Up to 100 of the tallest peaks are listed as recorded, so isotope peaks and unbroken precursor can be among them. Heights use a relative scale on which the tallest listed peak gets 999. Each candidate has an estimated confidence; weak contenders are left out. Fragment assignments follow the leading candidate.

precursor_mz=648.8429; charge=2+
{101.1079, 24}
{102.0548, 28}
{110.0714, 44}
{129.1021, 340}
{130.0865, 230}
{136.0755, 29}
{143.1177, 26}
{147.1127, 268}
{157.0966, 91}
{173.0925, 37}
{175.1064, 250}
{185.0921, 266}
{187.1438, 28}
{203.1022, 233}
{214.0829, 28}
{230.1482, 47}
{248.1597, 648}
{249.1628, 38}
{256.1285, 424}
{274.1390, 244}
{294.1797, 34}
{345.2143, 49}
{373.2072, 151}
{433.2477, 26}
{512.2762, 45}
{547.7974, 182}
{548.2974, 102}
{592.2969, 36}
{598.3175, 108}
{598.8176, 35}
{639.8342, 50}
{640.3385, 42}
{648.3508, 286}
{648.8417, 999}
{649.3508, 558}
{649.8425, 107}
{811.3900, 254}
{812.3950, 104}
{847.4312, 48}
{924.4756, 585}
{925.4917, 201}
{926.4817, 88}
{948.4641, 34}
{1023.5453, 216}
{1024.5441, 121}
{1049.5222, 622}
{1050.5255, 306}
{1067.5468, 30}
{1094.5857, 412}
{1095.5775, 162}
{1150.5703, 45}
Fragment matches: y1 147.1127 | y2 248.1597 | y6 811.3900 | y7 924.4756 | y8 1023.5453 | y8++ 512.2762 | y9 1094.5857 | y9++ 547.7974 | y10++ 598.3175 | b2 203.1022 | b3 274.1390 | b4 373.2072 | b9 1049.5222 | b10 1150.5703 | y1-H2O 129.1021 | y1-NH3 130.0865 | y2-H2O 230.1482 | b2-H2O 185.0921 | b3-H2O 256.1285 | a2 175.1064 | a4 345.2143 | prec-H2O++ 639.8342 | prec++ 648.8417 | int. TA 173.0925 | imm(K) 101.1079 | imm(E) 102.0548 | imm(Y) 136.0755 | y2 M+1 249.1628 | y9++ M+1 548.2974 | y10++ M+1 598.8176 | prec-H2O++ M+1 640.3385 | y6 M+1 812.3950 | y8 M+1 1024.5441 | b9 M+1 1050.5255
Best match: TTAVIYREDTK
Reliability: 99%
Molecular formula: C56H93N15O20 | Calculated monoisotopic mass: 1295.6721 Da | Precursor mass error: -0.7 ppm | Matched intensity: 80% | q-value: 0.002 | Neutral mass: 1295.671 Da | Termini: one end was not made by the enzyme | Order not fixed by the main ion series: Y6-D9

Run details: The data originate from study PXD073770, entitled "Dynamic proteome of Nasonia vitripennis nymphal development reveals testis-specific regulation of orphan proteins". Source species: Nasonia vitripennis. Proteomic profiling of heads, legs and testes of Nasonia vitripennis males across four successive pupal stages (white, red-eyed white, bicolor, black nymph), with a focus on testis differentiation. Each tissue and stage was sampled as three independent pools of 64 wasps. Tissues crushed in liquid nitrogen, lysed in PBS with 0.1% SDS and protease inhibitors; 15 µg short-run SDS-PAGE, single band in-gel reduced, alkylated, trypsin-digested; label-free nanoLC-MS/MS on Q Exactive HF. Proteins were digested with trypsin. Instrument: Q Exactive HF.